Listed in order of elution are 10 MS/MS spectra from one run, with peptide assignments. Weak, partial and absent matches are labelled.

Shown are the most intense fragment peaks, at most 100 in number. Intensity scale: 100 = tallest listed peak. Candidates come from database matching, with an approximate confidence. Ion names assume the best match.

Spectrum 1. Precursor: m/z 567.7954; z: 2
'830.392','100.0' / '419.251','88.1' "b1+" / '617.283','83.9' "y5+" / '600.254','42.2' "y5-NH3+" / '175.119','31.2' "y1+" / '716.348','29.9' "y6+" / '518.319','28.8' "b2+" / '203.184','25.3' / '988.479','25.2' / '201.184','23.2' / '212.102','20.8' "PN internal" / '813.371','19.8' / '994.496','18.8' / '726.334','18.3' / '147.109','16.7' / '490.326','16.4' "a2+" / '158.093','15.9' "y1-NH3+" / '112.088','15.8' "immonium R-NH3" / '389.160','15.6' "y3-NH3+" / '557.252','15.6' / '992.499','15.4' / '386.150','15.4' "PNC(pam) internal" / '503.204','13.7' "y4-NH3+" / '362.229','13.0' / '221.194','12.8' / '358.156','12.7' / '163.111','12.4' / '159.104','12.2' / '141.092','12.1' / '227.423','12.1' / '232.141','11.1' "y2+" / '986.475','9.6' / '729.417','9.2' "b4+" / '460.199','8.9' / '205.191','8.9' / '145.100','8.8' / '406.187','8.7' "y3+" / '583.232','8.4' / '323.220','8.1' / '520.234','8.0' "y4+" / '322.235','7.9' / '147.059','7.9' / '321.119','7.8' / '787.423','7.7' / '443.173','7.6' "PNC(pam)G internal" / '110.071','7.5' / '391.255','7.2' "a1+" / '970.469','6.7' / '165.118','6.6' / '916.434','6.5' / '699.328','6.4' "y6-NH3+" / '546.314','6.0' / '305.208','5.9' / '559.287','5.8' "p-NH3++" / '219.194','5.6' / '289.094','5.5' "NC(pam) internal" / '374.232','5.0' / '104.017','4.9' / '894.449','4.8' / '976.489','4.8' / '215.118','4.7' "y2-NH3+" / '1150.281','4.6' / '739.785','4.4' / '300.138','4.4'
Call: (itraq8)-NVPNC(pam)GR (fairly high, 90%)
Calculated monoisotopic mass: 1133.5918 Da; Precursor neutral mass: 1133.576 Da; Residues whose order the peaks leave open: none

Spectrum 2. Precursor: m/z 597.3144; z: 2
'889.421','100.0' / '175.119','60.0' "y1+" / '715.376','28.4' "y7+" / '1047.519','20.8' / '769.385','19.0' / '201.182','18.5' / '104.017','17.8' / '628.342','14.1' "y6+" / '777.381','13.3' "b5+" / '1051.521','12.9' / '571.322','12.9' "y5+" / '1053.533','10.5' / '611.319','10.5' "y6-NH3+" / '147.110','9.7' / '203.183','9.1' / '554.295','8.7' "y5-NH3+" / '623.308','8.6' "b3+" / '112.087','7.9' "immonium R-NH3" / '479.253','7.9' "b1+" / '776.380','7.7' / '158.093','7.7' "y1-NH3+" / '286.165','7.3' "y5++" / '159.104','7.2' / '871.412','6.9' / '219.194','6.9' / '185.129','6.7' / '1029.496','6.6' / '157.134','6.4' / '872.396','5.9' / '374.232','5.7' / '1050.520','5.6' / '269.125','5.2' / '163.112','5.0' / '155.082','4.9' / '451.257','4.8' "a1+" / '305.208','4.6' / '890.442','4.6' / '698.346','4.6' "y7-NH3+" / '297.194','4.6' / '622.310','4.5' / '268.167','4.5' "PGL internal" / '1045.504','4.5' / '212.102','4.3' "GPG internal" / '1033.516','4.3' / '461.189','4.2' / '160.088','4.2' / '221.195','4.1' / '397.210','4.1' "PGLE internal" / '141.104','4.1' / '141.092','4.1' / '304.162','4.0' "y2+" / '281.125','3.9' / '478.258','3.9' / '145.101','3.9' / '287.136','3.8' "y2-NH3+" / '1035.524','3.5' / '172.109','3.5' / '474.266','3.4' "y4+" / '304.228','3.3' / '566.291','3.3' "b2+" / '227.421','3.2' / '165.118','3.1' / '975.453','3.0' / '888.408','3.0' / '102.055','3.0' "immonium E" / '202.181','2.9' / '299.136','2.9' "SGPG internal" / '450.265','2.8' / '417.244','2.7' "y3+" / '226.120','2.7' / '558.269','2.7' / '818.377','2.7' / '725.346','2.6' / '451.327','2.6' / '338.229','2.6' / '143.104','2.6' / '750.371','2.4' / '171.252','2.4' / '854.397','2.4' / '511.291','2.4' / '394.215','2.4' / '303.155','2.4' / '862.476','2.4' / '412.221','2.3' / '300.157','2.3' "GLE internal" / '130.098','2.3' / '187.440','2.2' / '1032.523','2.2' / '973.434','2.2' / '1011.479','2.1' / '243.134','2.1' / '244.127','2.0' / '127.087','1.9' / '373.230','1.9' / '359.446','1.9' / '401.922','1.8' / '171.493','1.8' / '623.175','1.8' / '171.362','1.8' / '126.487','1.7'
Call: (itraq8)-C(pam)SGPGLER (fairly high, 90%)
Calculated monoisotopic mass: 1192.6177 Da; Precursor neutral mass: 1192.614 Da; Residues whose order the peaks leave open: none

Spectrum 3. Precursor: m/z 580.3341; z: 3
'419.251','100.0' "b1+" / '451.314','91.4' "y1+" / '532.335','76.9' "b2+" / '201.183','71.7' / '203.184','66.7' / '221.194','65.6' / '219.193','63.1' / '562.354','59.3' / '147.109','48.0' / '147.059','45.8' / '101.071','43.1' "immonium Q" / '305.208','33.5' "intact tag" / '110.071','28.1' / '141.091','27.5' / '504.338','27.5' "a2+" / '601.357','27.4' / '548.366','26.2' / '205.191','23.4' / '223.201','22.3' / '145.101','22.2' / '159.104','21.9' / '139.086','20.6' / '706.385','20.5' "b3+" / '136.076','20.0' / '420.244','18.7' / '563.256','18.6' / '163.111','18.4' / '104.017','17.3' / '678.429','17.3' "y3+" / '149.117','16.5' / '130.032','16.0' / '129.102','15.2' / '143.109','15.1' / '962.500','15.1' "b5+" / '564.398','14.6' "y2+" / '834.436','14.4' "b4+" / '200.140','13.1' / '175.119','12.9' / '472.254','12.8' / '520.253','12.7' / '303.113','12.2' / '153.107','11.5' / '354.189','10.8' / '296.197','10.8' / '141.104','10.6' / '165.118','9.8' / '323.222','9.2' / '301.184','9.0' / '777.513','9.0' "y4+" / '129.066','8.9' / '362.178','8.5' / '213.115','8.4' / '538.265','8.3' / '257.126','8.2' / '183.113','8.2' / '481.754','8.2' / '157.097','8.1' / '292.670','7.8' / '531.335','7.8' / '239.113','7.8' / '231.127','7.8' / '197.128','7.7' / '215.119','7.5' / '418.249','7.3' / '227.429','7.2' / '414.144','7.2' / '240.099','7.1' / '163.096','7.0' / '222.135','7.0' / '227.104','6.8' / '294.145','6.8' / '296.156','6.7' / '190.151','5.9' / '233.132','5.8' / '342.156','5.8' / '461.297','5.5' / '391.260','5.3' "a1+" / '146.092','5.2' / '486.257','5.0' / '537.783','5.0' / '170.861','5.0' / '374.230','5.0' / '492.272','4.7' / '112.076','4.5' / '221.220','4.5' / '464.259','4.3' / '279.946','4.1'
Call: (itraq8)-NIC(pam)QQVNIK(itraq8) (fairly high, 90%)
Calculated monoisotopic mass: 1738.0021 Da; Precursor neutral mass: 1737.980 Da; Residues whose order the peaks leave open: none

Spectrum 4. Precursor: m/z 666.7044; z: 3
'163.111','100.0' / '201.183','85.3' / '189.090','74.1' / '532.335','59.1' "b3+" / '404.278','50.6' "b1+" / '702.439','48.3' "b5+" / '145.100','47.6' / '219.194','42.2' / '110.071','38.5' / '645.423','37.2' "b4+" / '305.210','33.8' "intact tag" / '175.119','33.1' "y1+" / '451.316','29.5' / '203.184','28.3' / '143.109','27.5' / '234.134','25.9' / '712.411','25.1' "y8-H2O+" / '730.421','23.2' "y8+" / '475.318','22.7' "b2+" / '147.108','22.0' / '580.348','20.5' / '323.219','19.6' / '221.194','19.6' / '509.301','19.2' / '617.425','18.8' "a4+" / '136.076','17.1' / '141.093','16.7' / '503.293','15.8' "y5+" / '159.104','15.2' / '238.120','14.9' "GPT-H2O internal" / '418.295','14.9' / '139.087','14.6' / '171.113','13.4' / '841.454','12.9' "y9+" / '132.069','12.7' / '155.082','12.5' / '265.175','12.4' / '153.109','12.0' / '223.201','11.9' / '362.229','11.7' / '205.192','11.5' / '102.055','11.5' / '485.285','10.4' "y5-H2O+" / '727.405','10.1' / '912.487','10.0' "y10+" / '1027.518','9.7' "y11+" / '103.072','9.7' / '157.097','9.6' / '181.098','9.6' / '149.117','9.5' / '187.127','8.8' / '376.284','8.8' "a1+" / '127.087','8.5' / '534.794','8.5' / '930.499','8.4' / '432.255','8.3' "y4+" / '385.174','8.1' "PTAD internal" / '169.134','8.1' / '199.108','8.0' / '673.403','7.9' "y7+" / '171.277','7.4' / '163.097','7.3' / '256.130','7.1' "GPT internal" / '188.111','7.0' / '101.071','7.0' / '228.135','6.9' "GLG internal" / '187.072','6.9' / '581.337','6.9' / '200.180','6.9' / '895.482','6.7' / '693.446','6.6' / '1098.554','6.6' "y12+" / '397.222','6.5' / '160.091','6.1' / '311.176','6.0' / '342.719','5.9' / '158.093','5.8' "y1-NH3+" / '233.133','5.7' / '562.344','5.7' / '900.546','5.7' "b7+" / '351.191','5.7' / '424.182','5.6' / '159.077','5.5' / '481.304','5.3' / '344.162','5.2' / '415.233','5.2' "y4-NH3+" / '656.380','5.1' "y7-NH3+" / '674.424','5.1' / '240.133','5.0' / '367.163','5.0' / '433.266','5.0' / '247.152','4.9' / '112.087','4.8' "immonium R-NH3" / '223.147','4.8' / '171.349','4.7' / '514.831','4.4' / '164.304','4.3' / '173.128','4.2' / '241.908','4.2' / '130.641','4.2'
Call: (itraq8)-VAGLGPTADAE(-h2o)GGLAGTVR (low, 45%); or (itraq8)-VAGLGPTAD(-h2o)AEGGLAGTVR (low, 45%)
Precursor neutral mass: 1997.091 Da

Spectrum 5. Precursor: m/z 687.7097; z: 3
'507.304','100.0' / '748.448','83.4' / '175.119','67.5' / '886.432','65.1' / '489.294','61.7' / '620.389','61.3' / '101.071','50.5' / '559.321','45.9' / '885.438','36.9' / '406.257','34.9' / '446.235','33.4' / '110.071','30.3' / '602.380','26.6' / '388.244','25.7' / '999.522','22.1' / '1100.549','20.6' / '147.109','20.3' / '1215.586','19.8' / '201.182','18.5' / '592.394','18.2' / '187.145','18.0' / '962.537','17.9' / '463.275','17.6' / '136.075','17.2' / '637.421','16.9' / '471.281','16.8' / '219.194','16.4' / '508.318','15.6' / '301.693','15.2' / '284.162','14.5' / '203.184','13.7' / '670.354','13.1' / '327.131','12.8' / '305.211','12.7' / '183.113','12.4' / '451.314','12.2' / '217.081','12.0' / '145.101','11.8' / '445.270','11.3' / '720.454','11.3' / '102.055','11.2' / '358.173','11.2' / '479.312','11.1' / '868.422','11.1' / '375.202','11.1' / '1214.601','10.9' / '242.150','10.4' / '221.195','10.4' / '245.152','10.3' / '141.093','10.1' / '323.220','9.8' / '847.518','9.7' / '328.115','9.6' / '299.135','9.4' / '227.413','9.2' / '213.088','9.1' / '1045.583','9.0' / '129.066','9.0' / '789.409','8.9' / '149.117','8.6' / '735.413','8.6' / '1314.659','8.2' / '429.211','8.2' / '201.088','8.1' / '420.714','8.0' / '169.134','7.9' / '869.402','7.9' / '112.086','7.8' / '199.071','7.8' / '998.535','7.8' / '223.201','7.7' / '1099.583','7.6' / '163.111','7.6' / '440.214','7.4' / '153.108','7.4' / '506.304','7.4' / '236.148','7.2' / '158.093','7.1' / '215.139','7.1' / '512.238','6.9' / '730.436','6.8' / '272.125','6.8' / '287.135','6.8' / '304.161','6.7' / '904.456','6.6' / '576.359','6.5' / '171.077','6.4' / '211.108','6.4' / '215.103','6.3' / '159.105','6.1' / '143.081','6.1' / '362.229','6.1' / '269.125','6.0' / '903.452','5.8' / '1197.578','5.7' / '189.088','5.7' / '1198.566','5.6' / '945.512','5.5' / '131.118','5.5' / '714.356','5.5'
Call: not identified
Precursor neutral mass: 2060.107 Da

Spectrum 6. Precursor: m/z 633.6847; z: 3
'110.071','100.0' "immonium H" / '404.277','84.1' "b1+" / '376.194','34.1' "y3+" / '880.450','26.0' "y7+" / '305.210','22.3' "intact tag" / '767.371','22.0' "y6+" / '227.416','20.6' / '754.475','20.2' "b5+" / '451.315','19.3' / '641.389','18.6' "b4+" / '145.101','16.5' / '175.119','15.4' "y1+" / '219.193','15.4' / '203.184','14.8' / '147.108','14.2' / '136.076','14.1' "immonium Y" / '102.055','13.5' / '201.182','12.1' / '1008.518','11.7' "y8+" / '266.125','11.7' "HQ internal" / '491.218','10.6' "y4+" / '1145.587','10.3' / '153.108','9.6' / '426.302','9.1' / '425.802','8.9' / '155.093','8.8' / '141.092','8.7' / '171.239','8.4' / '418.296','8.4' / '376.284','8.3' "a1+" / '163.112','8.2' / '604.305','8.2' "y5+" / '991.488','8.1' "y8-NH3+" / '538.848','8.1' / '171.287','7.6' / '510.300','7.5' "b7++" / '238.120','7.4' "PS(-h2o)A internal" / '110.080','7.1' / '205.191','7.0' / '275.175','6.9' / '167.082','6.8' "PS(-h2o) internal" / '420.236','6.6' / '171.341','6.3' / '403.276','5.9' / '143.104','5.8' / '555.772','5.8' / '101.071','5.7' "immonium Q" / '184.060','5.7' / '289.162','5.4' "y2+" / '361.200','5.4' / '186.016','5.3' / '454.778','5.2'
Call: (itraq8)-VPS(-h2o)AIHQLYLDSNR (fairly high, 85%)
Calculated monoisotopic mass: 1898.0317 Da; Precursor neutral mass: 1898.032 Da; Residues whose order the peaks leave open: P2-A4

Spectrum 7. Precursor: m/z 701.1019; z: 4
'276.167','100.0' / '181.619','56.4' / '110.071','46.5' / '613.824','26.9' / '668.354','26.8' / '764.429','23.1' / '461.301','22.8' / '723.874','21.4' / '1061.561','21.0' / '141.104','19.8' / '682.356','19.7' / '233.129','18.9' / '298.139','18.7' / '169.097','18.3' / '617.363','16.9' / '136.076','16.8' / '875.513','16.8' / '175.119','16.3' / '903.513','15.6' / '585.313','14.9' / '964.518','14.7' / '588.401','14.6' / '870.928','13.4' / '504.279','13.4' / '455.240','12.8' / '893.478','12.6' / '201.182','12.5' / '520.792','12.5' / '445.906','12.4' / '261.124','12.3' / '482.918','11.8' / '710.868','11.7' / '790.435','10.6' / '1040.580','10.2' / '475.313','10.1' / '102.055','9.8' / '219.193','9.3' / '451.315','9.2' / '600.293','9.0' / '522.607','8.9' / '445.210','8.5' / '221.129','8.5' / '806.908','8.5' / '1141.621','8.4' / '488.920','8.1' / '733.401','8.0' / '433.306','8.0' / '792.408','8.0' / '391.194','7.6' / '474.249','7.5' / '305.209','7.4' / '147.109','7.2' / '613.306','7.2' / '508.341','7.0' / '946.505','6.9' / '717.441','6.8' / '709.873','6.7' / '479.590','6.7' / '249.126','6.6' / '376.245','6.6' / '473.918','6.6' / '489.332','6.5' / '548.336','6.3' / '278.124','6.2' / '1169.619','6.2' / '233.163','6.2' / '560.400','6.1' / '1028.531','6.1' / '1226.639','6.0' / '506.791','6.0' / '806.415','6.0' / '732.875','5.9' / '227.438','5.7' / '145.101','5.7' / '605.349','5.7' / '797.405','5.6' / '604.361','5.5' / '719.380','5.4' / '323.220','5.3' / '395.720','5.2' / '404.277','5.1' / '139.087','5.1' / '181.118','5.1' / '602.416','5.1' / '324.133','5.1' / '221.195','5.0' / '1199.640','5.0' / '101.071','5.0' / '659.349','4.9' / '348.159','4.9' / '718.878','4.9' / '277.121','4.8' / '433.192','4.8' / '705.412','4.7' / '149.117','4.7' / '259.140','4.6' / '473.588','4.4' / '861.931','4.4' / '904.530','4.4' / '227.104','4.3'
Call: unidentified
Precursor neutral mass: 2800.378 Da

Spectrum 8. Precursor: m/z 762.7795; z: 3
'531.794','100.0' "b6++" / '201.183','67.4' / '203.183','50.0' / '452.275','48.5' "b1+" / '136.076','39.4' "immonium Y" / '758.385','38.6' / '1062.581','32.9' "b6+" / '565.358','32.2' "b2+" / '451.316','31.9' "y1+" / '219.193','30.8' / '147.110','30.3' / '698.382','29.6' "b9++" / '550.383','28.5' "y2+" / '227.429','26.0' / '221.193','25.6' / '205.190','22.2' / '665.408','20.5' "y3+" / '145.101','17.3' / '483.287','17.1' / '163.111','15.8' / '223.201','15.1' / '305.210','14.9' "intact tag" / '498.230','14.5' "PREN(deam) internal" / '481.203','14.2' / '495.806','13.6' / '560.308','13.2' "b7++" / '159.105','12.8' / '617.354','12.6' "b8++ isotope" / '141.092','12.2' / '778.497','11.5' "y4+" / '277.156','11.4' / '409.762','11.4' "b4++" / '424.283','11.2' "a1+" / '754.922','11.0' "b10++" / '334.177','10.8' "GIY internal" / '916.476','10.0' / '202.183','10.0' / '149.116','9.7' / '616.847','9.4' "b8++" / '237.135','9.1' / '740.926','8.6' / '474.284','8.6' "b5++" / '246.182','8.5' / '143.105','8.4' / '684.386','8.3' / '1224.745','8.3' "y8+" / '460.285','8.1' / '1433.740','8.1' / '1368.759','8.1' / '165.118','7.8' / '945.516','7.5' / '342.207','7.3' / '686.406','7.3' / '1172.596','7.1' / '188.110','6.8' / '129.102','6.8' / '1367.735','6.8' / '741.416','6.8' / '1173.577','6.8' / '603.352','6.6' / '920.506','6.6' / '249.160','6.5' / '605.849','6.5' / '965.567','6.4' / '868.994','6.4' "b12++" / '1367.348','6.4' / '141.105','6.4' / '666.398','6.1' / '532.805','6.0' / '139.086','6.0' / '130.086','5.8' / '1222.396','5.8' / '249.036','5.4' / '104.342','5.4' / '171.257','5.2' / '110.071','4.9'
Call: (itraq8)-FIPREN(deam)GIYLIDVK(itraq8) (high, 99%)
Calculated monoisotopic mass: 2285.3245 Da; Precursor neutral mass: 2285.317 Da; Residues whose order the peaks leave open: P3-R4

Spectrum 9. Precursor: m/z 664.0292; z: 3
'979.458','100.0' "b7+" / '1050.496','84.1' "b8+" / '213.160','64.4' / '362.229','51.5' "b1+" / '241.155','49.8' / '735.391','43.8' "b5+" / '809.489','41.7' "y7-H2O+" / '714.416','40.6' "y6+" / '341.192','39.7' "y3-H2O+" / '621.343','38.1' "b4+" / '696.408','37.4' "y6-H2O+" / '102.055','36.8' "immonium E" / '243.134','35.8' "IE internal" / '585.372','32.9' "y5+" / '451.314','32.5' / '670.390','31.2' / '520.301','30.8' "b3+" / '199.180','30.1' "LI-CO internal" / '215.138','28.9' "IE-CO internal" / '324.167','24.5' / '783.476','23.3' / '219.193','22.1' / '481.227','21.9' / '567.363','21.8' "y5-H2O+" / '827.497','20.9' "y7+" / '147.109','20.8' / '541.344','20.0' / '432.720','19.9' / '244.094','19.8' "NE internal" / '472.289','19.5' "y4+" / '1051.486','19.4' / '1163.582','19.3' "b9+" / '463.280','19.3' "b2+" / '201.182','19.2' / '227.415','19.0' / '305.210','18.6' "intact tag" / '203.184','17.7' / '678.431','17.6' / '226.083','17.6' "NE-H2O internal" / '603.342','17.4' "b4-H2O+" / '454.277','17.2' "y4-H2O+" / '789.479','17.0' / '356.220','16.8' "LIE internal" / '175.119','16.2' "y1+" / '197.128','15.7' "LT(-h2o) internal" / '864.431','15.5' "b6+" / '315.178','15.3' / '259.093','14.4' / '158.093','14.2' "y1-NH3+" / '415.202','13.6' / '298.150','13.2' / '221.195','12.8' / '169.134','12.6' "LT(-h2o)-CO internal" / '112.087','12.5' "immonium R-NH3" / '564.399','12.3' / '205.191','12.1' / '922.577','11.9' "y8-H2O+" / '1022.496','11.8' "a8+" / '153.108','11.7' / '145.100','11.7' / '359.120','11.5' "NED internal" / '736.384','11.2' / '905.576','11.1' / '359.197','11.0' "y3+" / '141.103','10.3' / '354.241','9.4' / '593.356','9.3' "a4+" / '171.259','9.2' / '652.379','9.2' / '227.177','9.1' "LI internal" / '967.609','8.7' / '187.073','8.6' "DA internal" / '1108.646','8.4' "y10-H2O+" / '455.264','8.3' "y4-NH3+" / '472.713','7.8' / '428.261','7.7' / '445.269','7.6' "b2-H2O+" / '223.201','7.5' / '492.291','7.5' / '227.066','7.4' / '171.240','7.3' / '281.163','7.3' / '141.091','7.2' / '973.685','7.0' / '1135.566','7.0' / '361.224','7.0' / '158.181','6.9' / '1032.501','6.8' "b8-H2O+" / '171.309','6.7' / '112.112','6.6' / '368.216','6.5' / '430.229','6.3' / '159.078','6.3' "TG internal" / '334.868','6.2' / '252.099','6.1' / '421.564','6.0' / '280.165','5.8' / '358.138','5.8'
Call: (itraq8)-GTGTNEDALIEILT(-h2o)TR (low, 45%); or (itraq8)-GTGTNEDALIEILTT(-h2o)R (low, 45%)
Precursor neutral mass: 1989.066 Da

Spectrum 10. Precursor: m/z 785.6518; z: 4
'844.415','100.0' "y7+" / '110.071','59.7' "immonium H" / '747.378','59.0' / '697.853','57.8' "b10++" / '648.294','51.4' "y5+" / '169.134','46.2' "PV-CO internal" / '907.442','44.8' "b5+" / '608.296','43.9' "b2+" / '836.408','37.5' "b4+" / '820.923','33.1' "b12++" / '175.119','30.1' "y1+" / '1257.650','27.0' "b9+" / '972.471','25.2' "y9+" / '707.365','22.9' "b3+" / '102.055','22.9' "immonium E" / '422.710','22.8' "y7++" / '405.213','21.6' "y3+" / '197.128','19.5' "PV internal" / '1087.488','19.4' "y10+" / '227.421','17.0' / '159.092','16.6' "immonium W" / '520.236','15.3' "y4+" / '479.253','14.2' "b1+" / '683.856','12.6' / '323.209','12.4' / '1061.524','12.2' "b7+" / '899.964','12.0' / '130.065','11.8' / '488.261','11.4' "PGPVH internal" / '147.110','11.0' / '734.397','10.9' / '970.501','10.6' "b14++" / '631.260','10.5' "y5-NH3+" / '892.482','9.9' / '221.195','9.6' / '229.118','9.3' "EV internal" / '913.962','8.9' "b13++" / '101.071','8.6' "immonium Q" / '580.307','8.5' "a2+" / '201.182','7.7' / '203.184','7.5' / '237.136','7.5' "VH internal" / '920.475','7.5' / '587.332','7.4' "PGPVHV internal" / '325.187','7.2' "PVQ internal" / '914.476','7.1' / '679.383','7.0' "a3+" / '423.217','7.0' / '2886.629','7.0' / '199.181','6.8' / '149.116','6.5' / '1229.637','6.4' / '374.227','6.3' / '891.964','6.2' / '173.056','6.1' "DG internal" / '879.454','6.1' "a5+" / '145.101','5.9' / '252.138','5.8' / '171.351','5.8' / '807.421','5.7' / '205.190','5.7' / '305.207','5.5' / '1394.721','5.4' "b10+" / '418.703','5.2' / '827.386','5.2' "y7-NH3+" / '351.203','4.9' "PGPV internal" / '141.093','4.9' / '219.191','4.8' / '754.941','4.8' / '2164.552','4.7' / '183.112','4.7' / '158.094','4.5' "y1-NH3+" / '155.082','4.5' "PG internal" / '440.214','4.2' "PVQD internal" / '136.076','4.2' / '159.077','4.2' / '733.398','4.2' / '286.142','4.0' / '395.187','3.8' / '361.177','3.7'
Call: (itraq8)-C(pam)EVEAPGPVHVFWLLDGAPVQDTER (fairly high, 90%)
Calculated monoisotopic mass: 3138.5751 Da; Precursor neutral mass: 3138.578 Da; Residues whose order the peaks leave open: P6-G7, P8-V9, V11-F12, G17-A18, P19-V20, T23-E24

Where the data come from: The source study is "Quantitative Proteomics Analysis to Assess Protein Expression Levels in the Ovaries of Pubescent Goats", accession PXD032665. Sample origin: Capra hircus. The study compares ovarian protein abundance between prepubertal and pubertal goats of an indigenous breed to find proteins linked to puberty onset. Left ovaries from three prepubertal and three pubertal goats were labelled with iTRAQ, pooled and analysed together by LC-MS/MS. The sample: strain: Anhui white goat; material: ovary; itraq mix: prepubertal and pubertal ovaries. Protein cleavage by trypsin. The instrument was Q Exactive HF.